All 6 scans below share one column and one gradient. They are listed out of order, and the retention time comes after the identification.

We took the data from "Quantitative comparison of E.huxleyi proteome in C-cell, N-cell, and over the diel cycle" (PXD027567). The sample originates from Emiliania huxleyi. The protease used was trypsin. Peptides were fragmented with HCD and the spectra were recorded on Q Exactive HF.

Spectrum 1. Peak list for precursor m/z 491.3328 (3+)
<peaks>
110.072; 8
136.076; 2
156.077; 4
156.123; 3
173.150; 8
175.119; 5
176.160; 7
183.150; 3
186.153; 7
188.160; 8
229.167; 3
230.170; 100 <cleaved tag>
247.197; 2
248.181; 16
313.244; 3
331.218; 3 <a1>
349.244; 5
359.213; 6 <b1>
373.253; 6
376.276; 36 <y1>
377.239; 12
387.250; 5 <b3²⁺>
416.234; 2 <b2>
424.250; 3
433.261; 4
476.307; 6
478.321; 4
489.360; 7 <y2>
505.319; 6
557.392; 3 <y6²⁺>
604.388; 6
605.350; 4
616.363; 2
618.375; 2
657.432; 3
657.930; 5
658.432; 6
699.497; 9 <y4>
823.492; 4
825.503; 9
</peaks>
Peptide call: [+229.1629]-EGK[+229.1629]PIIK[+229.1629]
Estimated confidence: 0.99
Eluted at 62.9 min

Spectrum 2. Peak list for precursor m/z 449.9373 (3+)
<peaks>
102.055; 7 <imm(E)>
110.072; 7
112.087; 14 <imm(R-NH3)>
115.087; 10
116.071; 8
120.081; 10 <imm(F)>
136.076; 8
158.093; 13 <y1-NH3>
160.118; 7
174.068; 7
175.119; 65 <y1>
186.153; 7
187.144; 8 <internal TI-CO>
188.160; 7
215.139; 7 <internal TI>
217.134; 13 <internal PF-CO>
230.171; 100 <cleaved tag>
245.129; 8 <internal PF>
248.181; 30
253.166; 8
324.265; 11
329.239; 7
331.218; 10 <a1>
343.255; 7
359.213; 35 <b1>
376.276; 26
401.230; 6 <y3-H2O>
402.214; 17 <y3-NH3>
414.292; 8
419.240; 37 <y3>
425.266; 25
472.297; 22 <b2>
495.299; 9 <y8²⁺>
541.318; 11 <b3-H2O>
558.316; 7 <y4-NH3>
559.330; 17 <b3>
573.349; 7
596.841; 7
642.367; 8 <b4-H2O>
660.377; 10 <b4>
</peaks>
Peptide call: [+229.1629]-ELSTIRPFR
Estimated confidence: 0.99
Eluted at 89.1 min

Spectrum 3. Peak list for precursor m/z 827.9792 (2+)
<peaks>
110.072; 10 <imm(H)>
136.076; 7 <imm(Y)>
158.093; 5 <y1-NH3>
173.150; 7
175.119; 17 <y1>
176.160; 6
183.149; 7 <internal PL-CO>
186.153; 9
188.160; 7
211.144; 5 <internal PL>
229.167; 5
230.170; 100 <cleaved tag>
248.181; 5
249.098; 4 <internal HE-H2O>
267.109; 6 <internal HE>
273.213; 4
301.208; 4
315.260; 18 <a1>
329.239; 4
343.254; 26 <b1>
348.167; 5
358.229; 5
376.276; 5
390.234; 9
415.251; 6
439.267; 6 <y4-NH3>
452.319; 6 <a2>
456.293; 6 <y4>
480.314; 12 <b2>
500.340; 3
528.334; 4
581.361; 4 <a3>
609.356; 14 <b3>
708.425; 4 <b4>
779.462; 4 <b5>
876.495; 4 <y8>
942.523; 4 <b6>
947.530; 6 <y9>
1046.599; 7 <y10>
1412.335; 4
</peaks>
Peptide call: [+229.1629]-LHEVAYVGTPLAR
Estimated confidence: 0.99
Eluted at 111.3 min

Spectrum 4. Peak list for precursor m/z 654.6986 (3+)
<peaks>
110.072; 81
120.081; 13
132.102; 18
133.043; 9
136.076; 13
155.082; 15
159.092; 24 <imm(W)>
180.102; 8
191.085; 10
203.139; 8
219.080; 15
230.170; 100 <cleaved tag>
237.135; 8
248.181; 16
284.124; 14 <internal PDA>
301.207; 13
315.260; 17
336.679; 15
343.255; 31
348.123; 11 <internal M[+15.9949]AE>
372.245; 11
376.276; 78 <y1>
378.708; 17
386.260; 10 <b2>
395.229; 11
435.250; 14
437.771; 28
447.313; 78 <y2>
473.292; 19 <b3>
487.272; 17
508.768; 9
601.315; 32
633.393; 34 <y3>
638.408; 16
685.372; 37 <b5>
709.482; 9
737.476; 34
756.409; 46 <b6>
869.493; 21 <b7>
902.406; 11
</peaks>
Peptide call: [+229.1629]-GVSPDAIM[+15.9949]AELWAK[+229.1629]
Estimated confidence: 0.99
Eluted at 195.1 min

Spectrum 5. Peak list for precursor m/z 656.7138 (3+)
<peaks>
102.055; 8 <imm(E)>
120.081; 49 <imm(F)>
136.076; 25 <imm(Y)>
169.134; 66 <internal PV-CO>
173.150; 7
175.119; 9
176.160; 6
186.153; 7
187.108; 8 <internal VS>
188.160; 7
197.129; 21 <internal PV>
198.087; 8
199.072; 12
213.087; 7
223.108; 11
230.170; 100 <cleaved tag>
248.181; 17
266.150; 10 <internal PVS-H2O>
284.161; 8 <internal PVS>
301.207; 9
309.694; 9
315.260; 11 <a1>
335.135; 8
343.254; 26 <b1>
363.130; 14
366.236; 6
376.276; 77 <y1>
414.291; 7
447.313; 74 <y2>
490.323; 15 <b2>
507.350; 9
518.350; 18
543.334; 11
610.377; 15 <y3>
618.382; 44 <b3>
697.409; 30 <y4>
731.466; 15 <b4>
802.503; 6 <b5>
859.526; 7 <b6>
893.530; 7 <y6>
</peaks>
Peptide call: [+229.1629]-LFQLAGSEPVSYAK[+229.1629]
Estimated confidence: 0.99
Eluted at 185.9 min

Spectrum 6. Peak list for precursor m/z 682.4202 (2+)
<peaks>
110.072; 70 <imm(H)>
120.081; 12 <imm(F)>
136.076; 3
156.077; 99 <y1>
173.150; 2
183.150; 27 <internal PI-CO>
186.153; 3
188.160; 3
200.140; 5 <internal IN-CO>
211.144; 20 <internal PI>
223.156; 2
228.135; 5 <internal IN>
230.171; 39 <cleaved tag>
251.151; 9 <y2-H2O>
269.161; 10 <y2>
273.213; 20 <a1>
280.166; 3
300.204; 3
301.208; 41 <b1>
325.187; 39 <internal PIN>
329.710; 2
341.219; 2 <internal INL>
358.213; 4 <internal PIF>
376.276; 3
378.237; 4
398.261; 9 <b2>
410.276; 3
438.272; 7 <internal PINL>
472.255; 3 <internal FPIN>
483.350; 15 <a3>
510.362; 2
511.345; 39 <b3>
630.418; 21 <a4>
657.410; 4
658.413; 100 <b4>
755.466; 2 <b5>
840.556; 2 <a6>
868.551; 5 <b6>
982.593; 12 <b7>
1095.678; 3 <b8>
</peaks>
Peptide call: [+229.1629]-APIFPINLLH
Estimated confidence: 0.99
Eluted at 220.3 min